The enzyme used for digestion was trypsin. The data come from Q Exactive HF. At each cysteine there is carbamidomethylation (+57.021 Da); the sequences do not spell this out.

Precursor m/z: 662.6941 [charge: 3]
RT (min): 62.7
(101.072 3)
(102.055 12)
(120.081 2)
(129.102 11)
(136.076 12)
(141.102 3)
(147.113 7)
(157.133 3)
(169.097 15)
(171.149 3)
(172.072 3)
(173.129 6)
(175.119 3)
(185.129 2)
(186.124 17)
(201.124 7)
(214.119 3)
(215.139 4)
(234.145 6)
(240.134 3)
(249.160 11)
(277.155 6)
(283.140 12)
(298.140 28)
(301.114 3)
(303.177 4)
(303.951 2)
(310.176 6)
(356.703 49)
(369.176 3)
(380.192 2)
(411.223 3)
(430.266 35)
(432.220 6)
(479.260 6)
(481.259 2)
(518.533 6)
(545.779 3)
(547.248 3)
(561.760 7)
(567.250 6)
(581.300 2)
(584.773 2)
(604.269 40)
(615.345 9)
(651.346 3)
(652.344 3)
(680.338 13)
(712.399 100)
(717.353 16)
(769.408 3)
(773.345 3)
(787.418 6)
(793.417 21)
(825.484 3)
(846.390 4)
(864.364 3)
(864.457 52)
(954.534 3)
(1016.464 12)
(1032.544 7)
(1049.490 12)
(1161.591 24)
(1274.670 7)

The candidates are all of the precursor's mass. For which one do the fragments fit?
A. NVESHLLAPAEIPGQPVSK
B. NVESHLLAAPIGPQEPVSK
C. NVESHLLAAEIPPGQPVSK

Candidate A.

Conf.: secure, 99%
Ions assigned: y1 at 147.113; y2 at 234.145; y4 at 430.266; y6 at 615.345; y7 at 712.399; y7^2 at 356.703; y8 at 825.484; y9 at 954.534; b2 at 214.119; b5 at 567.250; b6 at 680.338; b7 at 793.417; b8 at 864.457; b9^2 at 481.259; b10 at 1032.544; b11 at 1161.591; b11^2 at 581.300; b12 at 1274.670; y1-H2O at 129.102; a2 at 186.124; a6 at 652.344; int. AP-CO at 141.102; int. LA-CO at 157.133; int. AP at 169.097; int. LA at 185.129; int. APA at 240.134; int. PGQ at 283.140; int. PAE at 298.140; int. APAE at 369.176; int. PGQP at 380.192; int. PAEI at 411.223; int. PGQPV at 479.260; Imm-Q at 101.072; Imm-E at 102.055